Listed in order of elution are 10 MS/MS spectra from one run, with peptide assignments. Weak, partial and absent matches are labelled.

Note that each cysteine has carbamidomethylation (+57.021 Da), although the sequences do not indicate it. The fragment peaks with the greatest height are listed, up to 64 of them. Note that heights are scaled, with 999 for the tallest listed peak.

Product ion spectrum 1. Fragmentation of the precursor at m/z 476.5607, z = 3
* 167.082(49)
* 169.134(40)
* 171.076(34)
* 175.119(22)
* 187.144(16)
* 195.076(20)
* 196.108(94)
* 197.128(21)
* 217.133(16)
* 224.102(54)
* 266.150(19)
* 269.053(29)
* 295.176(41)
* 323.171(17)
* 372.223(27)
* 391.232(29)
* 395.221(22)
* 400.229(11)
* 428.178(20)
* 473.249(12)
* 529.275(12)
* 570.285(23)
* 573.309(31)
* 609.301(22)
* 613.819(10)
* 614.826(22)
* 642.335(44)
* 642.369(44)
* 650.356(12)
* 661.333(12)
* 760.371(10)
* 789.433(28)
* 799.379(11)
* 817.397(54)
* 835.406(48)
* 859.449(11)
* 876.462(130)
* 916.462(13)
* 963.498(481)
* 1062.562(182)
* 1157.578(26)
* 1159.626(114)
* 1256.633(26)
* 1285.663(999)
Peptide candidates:
1. TS[+79.9663]PVSSFNRPAGK (confidence 95%)
Elemental formula: C58H95N18O22P
Theoretical neutral mass: 1426.6606 Da
Cleavages seen: 7 of 12
Ion assignments:
ion	m/z
y4	372.223
y6	642.369
y7	789.433
y7²⁺	395.221
y8	876.462
y9	963.498
y10	1062.562
y11	1159.626
b2	269.053
y8-NH3	859.449
y9-H2O²⁺	473.249
y12-H3PO4²⁺	614.826
b2-H3PO4	171.076

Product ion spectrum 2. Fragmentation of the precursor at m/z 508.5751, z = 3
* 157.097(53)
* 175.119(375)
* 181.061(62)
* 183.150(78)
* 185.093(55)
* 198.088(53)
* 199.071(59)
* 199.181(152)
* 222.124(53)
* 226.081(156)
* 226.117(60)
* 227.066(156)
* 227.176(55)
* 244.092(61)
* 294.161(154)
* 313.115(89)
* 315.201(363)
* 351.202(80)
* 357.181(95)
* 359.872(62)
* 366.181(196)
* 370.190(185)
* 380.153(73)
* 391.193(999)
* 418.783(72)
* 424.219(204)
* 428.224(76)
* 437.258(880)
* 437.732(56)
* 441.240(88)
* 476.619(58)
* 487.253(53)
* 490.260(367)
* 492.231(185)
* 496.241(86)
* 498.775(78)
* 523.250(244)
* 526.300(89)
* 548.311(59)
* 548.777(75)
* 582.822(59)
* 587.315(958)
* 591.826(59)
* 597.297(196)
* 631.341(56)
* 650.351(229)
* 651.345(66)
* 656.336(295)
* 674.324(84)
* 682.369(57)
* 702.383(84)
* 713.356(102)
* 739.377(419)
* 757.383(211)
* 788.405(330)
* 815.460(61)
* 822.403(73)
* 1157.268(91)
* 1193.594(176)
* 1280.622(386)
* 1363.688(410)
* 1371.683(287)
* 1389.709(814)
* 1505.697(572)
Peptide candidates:
1. QDSPIKTS[+79.9663]PVSER (confidence 90%)
2. QDSPIKT[+79.9663]SPVSER (confidence 5%)
Elemental formula: C60H103N18O26P
Theoretical neutral mass: 1522.7029 Da
Cleavages seen: 8 of 12
Ion assignments for the leading candidate:
ion	m/z
y1	175.119
y3	391.193
y4	490.260
y5	587.315
y5²⁺	294.161
y8²⁺	492.231
y9²⁺	548.777
y10	1193.594
y10²⁺	597.297
y11	1280.622
b2	244.092
y6-H3PO4	656.336
y7-H3PO4	757.383
y10-H3PO4²⁺	548.311
y11-H3PO4²⁺	591.826
b2-H2O	226.081
b2-NH3	227.066
b3-H2O	313.115
b5-H2O	523.250
b6-H2O	651.345
int(SP-CO)	157.097
int(SP)	185.093

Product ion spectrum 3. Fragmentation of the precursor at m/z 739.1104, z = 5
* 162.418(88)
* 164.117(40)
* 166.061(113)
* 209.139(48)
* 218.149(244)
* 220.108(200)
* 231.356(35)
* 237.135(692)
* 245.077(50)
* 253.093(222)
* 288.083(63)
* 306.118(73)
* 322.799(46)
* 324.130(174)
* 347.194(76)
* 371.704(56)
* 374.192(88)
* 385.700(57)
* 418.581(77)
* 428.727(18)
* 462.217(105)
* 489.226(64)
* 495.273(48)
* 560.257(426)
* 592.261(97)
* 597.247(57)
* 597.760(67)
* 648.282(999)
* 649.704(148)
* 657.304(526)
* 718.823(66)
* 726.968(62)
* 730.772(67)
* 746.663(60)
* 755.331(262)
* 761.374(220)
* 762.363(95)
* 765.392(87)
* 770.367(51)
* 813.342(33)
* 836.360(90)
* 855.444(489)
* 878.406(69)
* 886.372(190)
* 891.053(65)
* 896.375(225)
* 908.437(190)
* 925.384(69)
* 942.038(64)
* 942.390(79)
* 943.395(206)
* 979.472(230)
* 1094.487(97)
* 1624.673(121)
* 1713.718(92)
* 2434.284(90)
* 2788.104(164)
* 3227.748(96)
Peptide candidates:
1. VHHDAPLS[+79.9663]SKEHDDGTNFDYDHDAFLGEDEAK (confidence 45%)
2. VHHDAPLSS[+79.9663]KEHDDGTNFDYDHDAFLGEDEAK (confidence 40%)
3. VHHDAPLSSKEHDDGT[+79.9663]NFDYDHDAFLGEDEAK (confidence 15%)
Ion assignments for the leading candidate:
ion	m/z
y2	218.149
y3	347.194
y4	462.217
y6	648.282
y7	761.374
y8	908.437
y9	979.472
y10	1094.487
y13²⁺	755.331
y14	1624.673
y15²⁺	886.372
y16²⁺	943.395
b2	237.135
b3	374.192
b4	489.226
b5	560.257
b6	657.304
b7²⁺	385.700
a2	209.139
int(ED)	245.077
int(HD)	253.093
int(DDG)	288.083
int(HDA)	324.130

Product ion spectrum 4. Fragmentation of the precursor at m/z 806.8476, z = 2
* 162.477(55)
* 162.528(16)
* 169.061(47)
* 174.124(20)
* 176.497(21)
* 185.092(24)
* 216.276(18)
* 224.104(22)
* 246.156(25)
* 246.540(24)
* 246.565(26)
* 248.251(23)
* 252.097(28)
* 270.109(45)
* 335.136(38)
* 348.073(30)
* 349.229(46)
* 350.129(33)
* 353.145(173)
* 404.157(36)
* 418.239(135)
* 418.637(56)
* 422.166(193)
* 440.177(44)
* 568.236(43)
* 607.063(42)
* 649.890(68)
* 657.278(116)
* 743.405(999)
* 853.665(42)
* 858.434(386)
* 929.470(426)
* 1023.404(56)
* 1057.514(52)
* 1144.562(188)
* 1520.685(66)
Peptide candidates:
1. [+42.0106]-S[+79.9663]GTTSQADPIDATAR (confidence 75%)
2. [+42.0106]-SGT[+79.9663]TSQADPIDATAR (confidence 15%)
3. [+42.0106]-SGTT[+79.9663]SQADPIDATAR (confidence 5%)
Ion assignments for the leading candidate:
ion	m/z
y2	246.156
y4	418.239
y7	743.405
y8	858.434
y9	929.470
y10	1057.514
y11	1144.562
b2-H3PO4	169.061
b3-H3PO4	270.109
b7-H3PO4	657.278

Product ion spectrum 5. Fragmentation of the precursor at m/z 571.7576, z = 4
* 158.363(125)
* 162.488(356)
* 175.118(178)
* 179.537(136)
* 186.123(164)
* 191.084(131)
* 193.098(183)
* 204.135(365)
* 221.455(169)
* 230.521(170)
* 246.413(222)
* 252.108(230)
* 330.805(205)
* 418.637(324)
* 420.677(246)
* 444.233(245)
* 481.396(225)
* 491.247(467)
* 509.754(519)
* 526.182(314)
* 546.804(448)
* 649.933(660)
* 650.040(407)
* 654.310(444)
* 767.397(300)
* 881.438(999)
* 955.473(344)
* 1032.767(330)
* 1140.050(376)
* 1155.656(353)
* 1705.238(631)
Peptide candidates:
1. CNNHYTTDFIHNLYSAEGK (confidence 90%)
Elemental formula: C99H142N28O33S
Theoretical neutral mass: 2283.0015 Da
Cleavages seen: 7 of 18
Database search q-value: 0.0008
Ion assignments:
ion	m/z
y2	204.135
y5	491.247
y6	654.310
y7	767.397
y8	881.438
y9²⁺	509.754
b4	526.182
y2-H2O	186.123

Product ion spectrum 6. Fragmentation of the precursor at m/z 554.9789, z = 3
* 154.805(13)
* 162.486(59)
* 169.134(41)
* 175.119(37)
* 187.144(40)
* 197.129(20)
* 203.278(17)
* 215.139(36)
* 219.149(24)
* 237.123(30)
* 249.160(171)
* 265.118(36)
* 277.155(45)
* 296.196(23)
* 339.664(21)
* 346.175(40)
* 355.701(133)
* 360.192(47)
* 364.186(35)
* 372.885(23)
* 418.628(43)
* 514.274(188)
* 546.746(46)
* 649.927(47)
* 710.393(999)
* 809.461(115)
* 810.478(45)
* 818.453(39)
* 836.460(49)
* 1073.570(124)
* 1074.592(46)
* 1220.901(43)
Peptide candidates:
1. LYTLVTYVPVTTHR (confidence 90%)
Elemental formula: C78H123N19O21
Theoretical neutral mass: 1661.9141 Da
Cleavages seen: 6 of 13
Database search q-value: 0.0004
Ion assignments:
ion	m/z
y1	175.119
y4	514.274
y6	710.393
y6²⁺	355.701
y7	809.461
y9	1073.570
b2	277.155
b3-H2O	360.192
b7-H2O	836.460
a2	249.160
int(VP-CO)	169.134
int(TL-CO)	187.144
int(VP)	197.129
int(TL)	215.139
int(YT-CO)	237.123
int(YT)	265.118
int(VPV)	296.196
int(VTY-H2O)	346.175
int(VTY)	364.186

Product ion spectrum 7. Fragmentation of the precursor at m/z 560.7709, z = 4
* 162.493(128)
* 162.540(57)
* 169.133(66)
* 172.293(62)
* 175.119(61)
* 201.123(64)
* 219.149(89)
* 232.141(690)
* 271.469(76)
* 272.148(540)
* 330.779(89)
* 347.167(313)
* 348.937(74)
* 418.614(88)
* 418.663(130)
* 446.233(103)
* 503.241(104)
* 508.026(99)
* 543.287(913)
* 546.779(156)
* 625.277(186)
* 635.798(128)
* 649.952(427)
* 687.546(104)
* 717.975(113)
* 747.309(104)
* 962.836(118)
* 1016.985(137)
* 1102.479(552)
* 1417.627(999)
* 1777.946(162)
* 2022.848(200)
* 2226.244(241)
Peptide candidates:
1. SSAKEEDAFHFVSYVPVDGR (confidence 90%)
Elemental formula: C100H146N26O33
Theoretical neutral mass: 2239.0546 Da
Cleavages seen: 9 of 19
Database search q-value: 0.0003
Ion assignments:
ion	m/z
y1	175.119
y2	232.141
y3	347.167
y4	446.233
y5	543.287
y5²⁺	272.148
b5	503.241
b7	747.309
b10	1102.479
b11²⁺	625.277
b13-H2O	1417.627

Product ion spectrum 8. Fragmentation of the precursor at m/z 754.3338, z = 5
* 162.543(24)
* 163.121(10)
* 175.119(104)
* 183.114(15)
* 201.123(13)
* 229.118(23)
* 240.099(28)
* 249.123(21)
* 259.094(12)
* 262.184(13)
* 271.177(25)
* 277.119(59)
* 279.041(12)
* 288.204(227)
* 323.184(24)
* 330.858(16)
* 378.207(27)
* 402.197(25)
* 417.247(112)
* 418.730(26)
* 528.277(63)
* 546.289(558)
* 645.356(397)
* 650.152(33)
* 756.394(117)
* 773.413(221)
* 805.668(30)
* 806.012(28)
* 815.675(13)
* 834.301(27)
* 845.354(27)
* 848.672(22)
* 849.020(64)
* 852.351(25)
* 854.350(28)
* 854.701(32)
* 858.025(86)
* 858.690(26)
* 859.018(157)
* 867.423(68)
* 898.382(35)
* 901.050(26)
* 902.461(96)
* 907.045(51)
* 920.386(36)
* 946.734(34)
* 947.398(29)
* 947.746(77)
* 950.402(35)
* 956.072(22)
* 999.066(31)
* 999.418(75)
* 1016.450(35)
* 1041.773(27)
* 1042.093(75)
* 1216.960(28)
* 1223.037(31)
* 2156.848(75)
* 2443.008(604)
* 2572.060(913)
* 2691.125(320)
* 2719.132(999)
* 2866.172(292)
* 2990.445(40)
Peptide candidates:
1. SAKDSDDDEEVVHVDRDHFMDEFFEQVEEIR (confidence 90%)
Elemental formula: C160H235N43O61S
Theoretical neutral mass: 3766.6329 Da
Cleavages seen: 12 of 30
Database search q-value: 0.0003
Ion assignments:
ion	m/z
y1	175.119
y2	288.204
y3	417.247
y4	546.289
y5	645.356
y5²⁺	323.184
y6	773.413
y7	902.461
b4	402.197
b8	834.301
b21	2443.008
b22	2572.060
b22³⁺	858.025
b23	2719.132
b23³⁺	907.045
b24	2866.172
b24³⁺	956.072
b26³⁺	1041.773
y2-NH3	271.177
y4-H2O	528.277
y6-NH3	756.394
y6-H2O²⁺	378.207
b18-H2O²⁺	1016.450
a23	2691.125
int(EV-CO)	201.123
int(EV)	229.118
int(EF-CO)	249.123
int(EE)	259.094
int(EF)	277.119

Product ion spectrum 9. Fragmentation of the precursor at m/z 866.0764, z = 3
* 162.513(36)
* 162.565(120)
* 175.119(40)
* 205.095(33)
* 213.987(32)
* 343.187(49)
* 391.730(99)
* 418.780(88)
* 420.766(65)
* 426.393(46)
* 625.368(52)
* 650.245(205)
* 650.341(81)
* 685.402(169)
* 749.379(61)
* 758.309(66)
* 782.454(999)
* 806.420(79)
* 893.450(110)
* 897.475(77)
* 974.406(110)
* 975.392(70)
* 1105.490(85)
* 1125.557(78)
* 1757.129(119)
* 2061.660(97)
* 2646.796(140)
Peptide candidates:
1. HGGEDYVFSLLTGYCDPPAGVSVR (confidence 90%)
Elemental formula: C115H170N30O37S
Theoretical neutral mass: 2595.2064 Da
Cleavages seen: 6 of 23
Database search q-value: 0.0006
Ion assignments:
ion	m/z
y1	175.119
y7	685.402
y8	782.454
y8²⁺	391.730
y9	897.475
b7	758.309
b10	1105.490
b9-H2O	974.406

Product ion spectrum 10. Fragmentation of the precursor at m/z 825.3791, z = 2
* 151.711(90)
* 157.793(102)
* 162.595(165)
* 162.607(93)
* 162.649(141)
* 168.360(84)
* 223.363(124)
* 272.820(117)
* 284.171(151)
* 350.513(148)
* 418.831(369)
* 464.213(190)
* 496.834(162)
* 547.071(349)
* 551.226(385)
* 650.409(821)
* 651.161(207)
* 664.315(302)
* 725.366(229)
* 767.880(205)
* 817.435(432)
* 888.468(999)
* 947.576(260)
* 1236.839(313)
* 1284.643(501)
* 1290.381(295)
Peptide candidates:
1. [-17.0265]-QS[+79.9663]PSWLAFLWSHK (confidence 55%)
2. [-17.0265]-QSPS[+79.9663]WLAFLWSHK (confidence 35%)
Ion assignments for the leading candidate:
ion	m/z
y2	284.171
y6	817.435
y7	888.468
b5-H3PO4	551.226
b6-H3PO4	664.315

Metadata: Sample: Carassius carassius. The study asks how protein phosphorylation in the brain and liver of the anoxia-tolerant crucian carp changes during anoxia and reoxygenation. Fish were kept 5 days in normoxia, 5 days in anoxia, or 5 days in anoxia followed by 1 day of reoxygenation, and phosphopeptides were quantified label-free. This deposit holds only brain runs. Experimental condition: material: brain; extract: phosphopeptides (TiO2 enrichment). Cleavage enzyme: trypsin. MS/MS acquired on Q Exactive.